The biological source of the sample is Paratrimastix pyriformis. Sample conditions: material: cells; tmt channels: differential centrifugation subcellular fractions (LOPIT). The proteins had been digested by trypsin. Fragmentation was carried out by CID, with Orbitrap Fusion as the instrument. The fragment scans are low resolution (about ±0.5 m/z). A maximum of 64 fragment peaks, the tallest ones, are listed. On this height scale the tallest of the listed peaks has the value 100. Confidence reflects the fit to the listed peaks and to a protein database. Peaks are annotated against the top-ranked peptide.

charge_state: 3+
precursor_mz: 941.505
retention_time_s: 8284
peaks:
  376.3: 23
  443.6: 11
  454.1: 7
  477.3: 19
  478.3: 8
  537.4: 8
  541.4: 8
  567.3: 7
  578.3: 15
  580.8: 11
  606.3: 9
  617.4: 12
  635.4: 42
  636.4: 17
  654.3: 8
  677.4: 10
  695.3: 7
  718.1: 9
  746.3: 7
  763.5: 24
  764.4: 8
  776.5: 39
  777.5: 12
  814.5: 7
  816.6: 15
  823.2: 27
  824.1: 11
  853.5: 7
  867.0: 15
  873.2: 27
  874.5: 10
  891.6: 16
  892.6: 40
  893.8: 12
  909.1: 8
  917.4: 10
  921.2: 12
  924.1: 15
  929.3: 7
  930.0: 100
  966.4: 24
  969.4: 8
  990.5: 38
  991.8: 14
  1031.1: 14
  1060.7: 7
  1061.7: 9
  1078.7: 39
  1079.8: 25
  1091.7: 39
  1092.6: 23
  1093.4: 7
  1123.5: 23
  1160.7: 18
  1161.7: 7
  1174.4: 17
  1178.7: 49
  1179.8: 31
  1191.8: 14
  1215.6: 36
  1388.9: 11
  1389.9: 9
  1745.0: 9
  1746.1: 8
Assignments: {"b(9)": 1178.7, "y(4)": 635.4, "y(6)": 892.6, "y(7)": 1078.7, "b(8)": 1091.7, "b(5)": 776.5, "b(7)": 990.5, "b(9) M+1": 1179.8, "y(13)^2": 823.2, "b(15)^2": 873.2, "y(7) M+1": 1079.8, "y(5)": 763.5, "b(16)^2 or y(16)^2": 966.4, "y(1)": 376.3, "b(8) M+1": 1092.6, "b(19)^2": 1123.5, "y(2)": 477.3, "b(9)-H2O": 1160.7, "y(4) M+1": 636.4, "b(6)": 891.6, "b(14)^2": 816.6, "y(3)": 578.3, "y(8)": 1191.8, "y(4)-H2O": 617.4, "b(5) M+1": 777.5, "b(11)": 1388.9, "b(4)": 677.4, "b(6)-NH3 or y(6)-H2O": 874.5, "y(15)^2": 917.4, "b(3)": 606.3, "y(11)^2": 718.1, "b(15)": 1745.0, "y(7)-NH3": 1061.7, "b(11) M+1": 1389.9, "y(5) M+1": 764.4, "b(15) M+1": 1746.1, "y(2) M+1": 478.3, "b(11)^2": 695.3, "y(7)-H2O": 1060.7}
Top hit: (+229.16)-NVYAVDVTSPLGGEIWEQGTTK(+229.16) [near certain, 99%]
Modified residues: a TMT 6/10/11-plex tag on the N-terminus and a TMT 6/10/11-plex tag on K22 | Molecular formula: C121[13C]8H202N28[15N]2O40 | Calculated monoisotopic mass: 2821.4904 Da | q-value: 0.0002 | Source protein: Peptidyl-Asp metallopeptidase (PAPYR_9200, A0ABQ8U8Y9) | Neutral mass: 2821.493 Da